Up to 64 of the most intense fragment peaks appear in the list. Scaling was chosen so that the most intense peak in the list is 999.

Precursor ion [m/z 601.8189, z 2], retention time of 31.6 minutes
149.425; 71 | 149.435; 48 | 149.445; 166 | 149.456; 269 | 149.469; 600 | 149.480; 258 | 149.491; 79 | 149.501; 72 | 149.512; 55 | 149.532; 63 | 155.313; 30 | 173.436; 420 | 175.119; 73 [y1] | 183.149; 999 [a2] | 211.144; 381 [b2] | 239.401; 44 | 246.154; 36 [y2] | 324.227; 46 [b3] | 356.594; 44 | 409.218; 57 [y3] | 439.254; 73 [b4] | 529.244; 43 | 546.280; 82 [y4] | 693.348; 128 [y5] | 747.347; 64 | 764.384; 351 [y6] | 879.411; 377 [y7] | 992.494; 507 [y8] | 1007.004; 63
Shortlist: {"(+26.02)-ALLDAFHYAR": "moderate, 80%"}

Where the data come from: Sample origin: Clostridioides difficile 630. The proteins underwent trypsin digestion. The spectra come from Orbitrap Fusion, and fragmentation was by HCD.